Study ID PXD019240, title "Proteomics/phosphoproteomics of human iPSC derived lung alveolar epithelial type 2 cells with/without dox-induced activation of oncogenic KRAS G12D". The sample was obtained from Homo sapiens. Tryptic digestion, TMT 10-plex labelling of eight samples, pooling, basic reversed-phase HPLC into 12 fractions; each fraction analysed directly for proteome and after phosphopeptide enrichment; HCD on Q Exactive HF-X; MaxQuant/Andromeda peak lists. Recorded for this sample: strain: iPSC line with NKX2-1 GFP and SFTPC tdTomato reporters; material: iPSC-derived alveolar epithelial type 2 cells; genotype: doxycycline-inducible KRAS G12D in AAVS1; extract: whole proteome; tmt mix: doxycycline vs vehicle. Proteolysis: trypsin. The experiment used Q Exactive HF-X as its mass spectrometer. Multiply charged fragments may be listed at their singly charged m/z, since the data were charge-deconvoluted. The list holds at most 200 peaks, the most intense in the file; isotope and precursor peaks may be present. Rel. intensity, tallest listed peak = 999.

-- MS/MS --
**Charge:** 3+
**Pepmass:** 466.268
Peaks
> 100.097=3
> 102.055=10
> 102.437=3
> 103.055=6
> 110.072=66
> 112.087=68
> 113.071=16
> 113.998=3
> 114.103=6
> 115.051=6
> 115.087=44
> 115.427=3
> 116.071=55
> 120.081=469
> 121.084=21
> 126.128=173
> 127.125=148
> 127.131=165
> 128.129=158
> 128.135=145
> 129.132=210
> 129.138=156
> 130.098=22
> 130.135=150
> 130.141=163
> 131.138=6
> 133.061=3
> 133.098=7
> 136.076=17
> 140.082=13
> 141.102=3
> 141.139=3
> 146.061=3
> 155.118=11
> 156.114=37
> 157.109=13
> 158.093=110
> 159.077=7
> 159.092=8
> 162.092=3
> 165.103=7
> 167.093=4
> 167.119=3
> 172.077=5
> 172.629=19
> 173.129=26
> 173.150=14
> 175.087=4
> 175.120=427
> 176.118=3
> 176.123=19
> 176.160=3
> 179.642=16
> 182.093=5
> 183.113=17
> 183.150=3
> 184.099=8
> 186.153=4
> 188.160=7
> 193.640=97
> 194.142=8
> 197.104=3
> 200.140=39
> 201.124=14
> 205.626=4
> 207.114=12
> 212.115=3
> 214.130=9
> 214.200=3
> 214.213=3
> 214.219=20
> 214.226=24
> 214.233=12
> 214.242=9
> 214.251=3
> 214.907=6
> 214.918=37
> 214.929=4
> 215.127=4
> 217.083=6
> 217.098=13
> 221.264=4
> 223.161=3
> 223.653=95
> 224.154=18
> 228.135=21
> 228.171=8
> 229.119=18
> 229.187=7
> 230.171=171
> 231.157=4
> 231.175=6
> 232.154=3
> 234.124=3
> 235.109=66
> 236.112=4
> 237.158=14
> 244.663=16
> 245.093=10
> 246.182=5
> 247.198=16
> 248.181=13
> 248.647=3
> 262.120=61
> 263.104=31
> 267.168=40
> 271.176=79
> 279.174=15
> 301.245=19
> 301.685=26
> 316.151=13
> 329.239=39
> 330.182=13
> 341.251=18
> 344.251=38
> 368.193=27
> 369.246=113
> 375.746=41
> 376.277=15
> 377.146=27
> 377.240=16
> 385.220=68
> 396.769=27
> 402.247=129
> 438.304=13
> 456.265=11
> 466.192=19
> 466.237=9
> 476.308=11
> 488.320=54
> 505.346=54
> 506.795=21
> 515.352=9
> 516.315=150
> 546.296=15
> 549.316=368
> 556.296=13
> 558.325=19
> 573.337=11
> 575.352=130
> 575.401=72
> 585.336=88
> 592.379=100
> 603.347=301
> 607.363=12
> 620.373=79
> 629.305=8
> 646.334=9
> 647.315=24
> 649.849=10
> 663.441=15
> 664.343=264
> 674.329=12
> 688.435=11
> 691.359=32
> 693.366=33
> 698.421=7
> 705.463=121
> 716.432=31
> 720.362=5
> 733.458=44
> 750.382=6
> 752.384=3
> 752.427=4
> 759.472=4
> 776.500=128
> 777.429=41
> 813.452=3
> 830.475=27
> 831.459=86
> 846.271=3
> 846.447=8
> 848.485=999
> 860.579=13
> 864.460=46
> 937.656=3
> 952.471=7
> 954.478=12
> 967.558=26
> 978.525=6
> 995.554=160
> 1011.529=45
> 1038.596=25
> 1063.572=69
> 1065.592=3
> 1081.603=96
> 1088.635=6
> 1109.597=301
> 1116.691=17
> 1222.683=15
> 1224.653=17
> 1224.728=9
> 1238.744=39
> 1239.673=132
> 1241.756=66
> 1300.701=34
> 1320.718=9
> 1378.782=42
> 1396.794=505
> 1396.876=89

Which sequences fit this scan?
(+229.16)-RFSLDFNLR
Estimated probability: 99%

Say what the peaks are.
175.12 is y1; 402.25 is y3; 549.32 is y4; 664.34 is y5; 777.43 is y6; 864.46 is y7; 1011.53 is y8; 193.64 is b1 2+; 620.37 is b3; 733.46 is b4; 848.49 is b5; 995.55 is b6; 1109.60 is b7; 1222.68 is b8; 157.11 is y1-H2O; 158.09 is y1-NH3; 271.18 is y2-NH3; 385.22 is y3-NH3; 646.33 is y5-H2O; 647.32 is y5-NH3; 846.45 is y7-H2O; 516.32 is b2-NH3; 603.35 is b3-NH3; 301.69 is b3-H2O 2+; 716.43 is b4-NH3; 830.48 is b5-H2O; 831.46 is b5-NH3; 978.53 is b6-NH3; 546.30 is b7-H2O 2+; 505.35 is a2; 592.38 is a3; 705.46 is a4; 967.56 is a6; 1081.60 is a7; 1396.79 is prec; 173.13 is internal SL-CO; 183.11 is internal SL-H2O; 200.14 is internal NL-CO; 201.12 is internal SL; 207.11 is internal FS-CO; 217.10 is internal FS-H2O; 228.14 is internal NL; 229.12 is internal LD; 234.12 is internal FN-CO; 235.11 is internal FS; 262.12 is internal FN; 263.10 is internal DF; 316.15 is internal SLD; 377.15 is internal DFN; 112.09 is immonium R-NH3; 120.08 is immonium F; 230.17 is tag ion; 126.13 is tag reporter; 127.13 is tag reporter; 127.13 is tag reporter; 128.13 is tag reporter; 128.14 is tag reporter; 129.13 is tag reporter; 129.14 is tag reporter; 130.14 is tag reporter; 130.14 is tag reporter; 131.14 is tag reporter; 121.08 is immonium F iso1; 176.12 is y1 iso1; 194.14 is b1 2+ iso1; 231.18 is tag ion iso1; 236.11 is internal FS iso1

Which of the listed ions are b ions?
b1, b3, b4, b5, b6, b7 and b8.

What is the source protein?
Transcriptional repressor protein YY1 (YY1, P25490), residues 363 to 371; the same sequence is also encoded elsewhere (other genes: 2).

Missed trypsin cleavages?
1, after R1.